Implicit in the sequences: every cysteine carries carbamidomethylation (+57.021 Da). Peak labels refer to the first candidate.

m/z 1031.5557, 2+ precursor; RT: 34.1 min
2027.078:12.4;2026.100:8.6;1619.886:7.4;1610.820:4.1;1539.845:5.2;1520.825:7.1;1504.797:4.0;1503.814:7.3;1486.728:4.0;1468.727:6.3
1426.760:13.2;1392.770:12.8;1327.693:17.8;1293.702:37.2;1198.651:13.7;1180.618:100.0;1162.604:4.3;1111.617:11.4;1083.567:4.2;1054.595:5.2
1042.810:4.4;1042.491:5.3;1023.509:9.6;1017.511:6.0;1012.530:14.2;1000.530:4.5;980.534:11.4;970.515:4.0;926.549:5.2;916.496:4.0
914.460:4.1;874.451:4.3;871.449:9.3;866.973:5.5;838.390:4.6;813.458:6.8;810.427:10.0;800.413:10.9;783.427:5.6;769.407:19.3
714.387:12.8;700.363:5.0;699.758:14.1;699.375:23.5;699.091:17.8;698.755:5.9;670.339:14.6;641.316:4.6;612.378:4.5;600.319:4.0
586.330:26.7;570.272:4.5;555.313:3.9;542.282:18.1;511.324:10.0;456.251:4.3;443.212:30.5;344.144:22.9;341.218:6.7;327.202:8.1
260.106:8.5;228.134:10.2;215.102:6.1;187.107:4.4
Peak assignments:
187.107	a2
215.102	b2
228.134	VQ internal
327.202	VVQ internal
341.218	QVL internal
344.144	b3
443.212	b4
511.324	y5
542.282	b5
670.339	b6
769.407	b7
810.427	y8-H2O
1012.530	y10
1083.567	y11
1162.604	y12-H2O
1180.618	y12
1293.702	y13
1392.770	y14
1503.814	y15-NH3
1520.825	y15
1619.886	y16
Peptide matches:
#1 DVEVVQVLPAPSSETPAPVK (0.99)
PTMs: none; Chemical formula: C92H152N22O31; Calculated monoisotopic mass: 2061.0994 Da; Share of listed intensity explained: 50%; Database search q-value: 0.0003; Neutral mass: 2061.097 Da; Residues whose order the peaks leave open: D1-V2, P11-T15, P16-K20

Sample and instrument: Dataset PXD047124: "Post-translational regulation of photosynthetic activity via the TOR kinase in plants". Sample origin: Nicotiana benthamiana. Digest: trypsin. Fragmentation: HCD; instrument: Q Exactive.